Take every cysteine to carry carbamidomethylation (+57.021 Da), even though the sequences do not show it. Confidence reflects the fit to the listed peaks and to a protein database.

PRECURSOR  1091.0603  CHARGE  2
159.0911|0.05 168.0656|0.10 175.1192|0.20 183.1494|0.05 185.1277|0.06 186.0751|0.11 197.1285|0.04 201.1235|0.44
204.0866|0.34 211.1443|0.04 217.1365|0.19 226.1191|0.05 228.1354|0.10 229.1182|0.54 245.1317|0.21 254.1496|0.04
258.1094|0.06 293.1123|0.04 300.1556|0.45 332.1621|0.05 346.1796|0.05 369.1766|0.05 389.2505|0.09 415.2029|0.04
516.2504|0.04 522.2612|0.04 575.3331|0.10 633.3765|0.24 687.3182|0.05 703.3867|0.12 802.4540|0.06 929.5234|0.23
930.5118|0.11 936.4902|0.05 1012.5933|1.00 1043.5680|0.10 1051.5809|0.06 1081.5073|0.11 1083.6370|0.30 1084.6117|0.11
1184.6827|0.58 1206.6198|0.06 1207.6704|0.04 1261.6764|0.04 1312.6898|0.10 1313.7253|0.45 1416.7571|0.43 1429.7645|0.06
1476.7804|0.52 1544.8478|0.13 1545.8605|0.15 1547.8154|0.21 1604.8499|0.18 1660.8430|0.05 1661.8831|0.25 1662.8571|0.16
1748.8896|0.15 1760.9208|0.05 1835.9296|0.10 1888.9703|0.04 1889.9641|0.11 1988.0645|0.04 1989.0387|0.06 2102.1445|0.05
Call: MLTSSGGAYETAPIVQWLTR
Est. probability: 99%
Next best: -
Mods: none; Formula: C97H153N25O30S; Calculated monoisotopic mass: 2180.0936 Da; Precursor error: +5.7 ppm; Matched intensity: 51%; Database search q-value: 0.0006; Stretches of unproven order: M1-L2, P13-I14, L18-T19
Explained peaks: 1012.5933 is y8, 1184.6827 is y10, 1476.7804 is y12, 1313.7253 is y11, 1083.6370 is y9, 1661.8831 is y15, 245.1317 is b2, 1547.8154 is y13, 175.1192 is y1, 217.1365 is a2, 1604.8499 is y14, 1748.8896 is y16, 703.3867 is y5, 1835.9296 is y17, 575.3331 is y4, 228.1354 is internal-VQ, 389.2505 is y3, 802.4540 is y6, 159.0911 is imm(W), 687.3182 is b8-H2O, 183.1494 is internal-PI-CO, 346.1796 is b3, 415.2029 is b4-H2O, 211.1443 is internal-PI, 293.1123 is internal-YE

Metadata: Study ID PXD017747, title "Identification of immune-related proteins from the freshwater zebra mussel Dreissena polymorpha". This sample is of Dreissena polymorpha origin. Cleavage enzyme: trypsin. Recorded on Q Exactive HF.